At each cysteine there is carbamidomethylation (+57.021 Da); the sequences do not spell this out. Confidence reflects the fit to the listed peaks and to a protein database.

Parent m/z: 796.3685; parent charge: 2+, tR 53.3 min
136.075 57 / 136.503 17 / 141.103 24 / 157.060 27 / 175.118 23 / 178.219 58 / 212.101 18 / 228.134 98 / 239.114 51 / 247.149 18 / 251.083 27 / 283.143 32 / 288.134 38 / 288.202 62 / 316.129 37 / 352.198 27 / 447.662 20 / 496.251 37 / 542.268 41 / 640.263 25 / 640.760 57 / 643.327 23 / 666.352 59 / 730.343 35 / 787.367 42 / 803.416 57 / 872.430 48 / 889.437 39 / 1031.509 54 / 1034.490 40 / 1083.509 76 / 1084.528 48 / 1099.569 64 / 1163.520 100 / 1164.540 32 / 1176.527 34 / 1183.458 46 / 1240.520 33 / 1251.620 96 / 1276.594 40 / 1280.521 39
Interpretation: EWIECAHGIGYTR
Probability correct: 99%
Modifications: only the fixed ones | Calculated monoisotopic mass: 1590.7249 Da | Intensity explained: 35% | Cleavages seen: 7 of 12 | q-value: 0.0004 | From protein: NADH dehydrogenase [ubiquinone] iron-sulfur protein 5 (NDUFS5, O43920) | Organism: Homo sapiens | Residues the ladder does not order: E1-W2, C5-A6, G8-I9, G10-T12
Annotation: 175.118: y1, 496.251: y4, 666.352: y6, 803.416: y7, 1034.490: y9, 1163.520: y10, 1276.594: y11, 316.129: b2, 288.134: a2, 787.367: prec-H2O++, 228.134: int. GIG, 136.075: Imm-Y

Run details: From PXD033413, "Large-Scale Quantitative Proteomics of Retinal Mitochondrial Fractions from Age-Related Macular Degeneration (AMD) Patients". The sample originates from Homo sapiens. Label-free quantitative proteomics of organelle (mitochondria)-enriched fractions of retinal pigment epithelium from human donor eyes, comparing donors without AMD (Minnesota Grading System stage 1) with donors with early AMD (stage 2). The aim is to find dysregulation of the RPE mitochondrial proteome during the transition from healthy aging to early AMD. Sample details: material: retinal pigment epithelium, organelle-enriched fraction; clinical group: no AMD (Minnesota Grading System stage 1). Proteins were proteolysed with trypsin. Source instrument: Orbitrap Fusion Lumos.